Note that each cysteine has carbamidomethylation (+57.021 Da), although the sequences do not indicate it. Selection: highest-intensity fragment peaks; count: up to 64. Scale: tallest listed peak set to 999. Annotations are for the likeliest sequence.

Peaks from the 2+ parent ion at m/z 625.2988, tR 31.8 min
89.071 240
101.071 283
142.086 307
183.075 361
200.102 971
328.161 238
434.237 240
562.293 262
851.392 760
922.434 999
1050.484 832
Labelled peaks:
ion	m/z
y4	434.237
y5	562.293
y7	851.392
y8	922.434
y9	1050.484
b2	200.102
b3	328.161
b2-NH3	183.075
Imm-Q	101.071
Peptide matches:
#1 AQQASW[Oxidation]QASTR | medium, 75%
Neutral mass: 1248.583 Da

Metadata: Protein digestion was performed with trypsin. Acquisition instrument: Q Exactive Plus.